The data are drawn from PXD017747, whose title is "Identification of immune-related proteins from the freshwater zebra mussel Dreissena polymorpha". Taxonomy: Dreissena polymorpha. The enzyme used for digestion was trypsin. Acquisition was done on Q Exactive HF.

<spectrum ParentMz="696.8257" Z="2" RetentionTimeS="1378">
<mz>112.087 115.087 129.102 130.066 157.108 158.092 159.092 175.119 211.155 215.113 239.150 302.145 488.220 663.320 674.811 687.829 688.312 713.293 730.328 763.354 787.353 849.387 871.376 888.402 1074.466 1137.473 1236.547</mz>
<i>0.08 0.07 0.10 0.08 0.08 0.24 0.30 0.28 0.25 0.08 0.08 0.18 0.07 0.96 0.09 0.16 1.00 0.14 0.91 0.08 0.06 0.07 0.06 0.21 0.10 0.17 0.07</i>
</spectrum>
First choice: RVC[Carbamidomethyl]QADGTWSGR - 0.99
Modifications: carbamidomethylation on C3; Formula: C56H89N21O19S; Calculated mass: 1391.6364 Da; Matched intensity: 85%; Bonds covered: 7 of 11; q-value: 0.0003; Precursor neutral mass: 1391.637 Da; Stretches of unproven order: C3-Q4, A5-D6, W9-G11
Peaks accounted for:
| m/z | ion |
|---|---|
| 112.087 | imm R-NH3 |
| 157.108 | y1-H2O |
| 158.092 | y1-NH3 |
| 159.092 | imm W |
| 175.119 | y1 |
| 215.113 | y2-NH3 |
| 239.150 | b2-NH3 |
| 302.145 | y3-NH3 |
| 488.220 | y4-NH3 |
| 663.320 | y6 |
| 687.829 | parent-H2O^2 |
| 688.312 | parent-NH3^2 |
| 730.328 | b6 |
| 787.353 | b7 |
| 849.387 | y8 |
| 871.376 | b8-NH3 |
| 888.402 | b8 |
| 1137.473 | y10 |
| 1236.547 | y11 |